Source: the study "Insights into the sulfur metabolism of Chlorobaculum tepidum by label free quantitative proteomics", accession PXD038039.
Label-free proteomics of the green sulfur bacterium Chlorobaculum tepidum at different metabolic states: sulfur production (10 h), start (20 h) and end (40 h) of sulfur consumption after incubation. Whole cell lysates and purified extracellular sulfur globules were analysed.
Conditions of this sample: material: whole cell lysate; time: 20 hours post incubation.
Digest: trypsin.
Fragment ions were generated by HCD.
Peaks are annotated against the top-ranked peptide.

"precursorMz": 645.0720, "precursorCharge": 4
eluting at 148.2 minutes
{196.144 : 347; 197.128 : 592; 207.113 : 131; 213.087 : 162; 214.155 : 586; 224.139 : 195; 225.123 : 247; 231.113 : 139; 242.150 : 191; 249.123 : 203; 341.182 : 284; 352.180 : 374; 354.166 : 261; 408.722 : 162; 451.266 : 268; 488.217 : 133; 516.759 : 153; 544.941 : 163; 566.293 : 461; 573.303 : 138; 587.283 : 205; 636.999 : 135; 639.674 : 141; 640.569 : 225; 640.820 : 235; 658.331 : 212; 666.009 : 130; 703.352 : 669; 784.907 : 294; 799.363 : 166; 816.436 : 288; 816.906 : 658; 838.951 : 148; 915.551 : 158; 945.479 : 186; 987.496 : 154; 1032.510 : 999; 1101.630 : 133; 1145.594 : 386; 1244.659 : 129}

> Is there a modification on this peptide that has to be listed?
Yes. Modification(s): oxidation on M12.

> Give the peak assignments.
1032.51: y8 | 703.35: y5 | 816.91: b15^2 | 214.16: a2 | 566.29: y4 | 1145.59: y9 | 352.18: y5^2 | 816.44: y6 | 341.18: internal PDK | 451.27: y3 | 354.17: b3-NH3 | 225.12: b2-NH3 | 640.82: precursor-NH3^4 | 640.57: precursor-H2O^4 | 658.33: y17^3 | 587.28: b5-H2O | 224.14: b2-H2O | 242.15: b2 | 799.36: b7-H2O | 544.94: y14^3 | 213.09: internal PD | 408.72: y6^2 | 516.76: y8^2 | 573.30: y9^2 | 488.22: internal PGSM[Oxidation]V | 1244.66: y10

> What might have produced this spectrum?
1. QIEFSPDKPGSM[Oxidation]VISEIHDLYR, very strong

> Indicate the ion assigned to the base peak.
Peak at m/z 1032.510, assigned y8: the last 8 residues (SEIHDLYR), charge 1+.

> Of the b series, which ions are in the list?
b2 and b15.

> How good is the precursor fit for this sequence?
Using the theoretical m/z of 645.0718, one obtains an error of +0.3 ppm.